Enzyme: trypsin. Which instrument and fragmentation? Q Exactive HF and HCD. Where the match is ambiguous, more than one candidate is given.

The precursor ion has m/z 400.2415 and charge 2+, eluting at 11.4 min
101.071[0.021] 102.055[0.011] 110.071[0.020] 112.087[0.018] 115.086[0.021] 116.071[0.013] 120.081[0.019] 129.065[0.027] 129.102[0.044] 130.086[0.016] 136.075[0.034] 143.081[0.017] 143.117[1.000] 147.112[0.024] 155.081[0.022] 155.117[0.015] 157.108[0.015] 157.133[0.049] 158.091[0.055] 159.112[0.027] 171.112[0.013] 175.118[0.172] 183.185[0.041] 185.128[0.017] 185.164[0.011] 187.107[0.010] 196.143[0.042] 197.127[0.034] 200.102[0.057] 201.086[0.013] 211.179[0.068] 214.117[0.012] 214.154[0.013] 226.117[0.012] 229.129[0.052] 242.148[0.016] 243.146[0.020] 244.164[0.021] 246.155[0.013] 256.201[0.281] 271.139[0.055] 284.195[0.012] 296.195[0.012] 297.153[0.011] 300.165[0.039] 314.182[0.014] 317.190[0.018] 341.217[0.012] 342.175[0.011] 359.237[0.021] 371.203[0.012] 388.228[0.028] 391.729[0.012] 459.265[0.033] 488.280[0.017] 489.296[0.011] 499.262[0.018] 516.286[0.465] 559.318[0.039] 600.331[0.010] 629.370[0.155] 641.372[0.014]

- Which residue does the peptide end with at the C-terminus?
  R = arginine.

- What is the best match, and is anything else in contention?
  [Carbamidomethyl]-LLGAAAAR
Certainty: very likely
Other candidates: none

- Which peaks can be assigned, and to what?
  a1 = 143.117; y6 = 516.286; a2 = 256.201; y1 = 175.118; y7 = 629.370; int(GAA) = 200.102; y1-NH3 = 158.091; int(GAAA) = 271.139; y2-NH3 = 229.129; y3-NH3 = 300.165; y5 = 459.265; y4 = 388.228; int(GA) = 129.065; int(AA-CO) = 115.086; int(GA-CO) = 101.071; y6-NH3 = 499.262; y3 = 317.190; immonium R-NH3 = 112.087; int(AA) = 143.081; int(LGA) = 242.148; y1-H2O = 157.108; y2 = 246.155; b1 = 171.112; prec-NH3 2+ = 391.729; b3 = 341.217; y4-NH3 = 371.203; b2 = 284.195; int(AAA) = 214.117

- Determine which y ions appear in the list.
  y1, y2, y3, y4, y5, y6 and y7.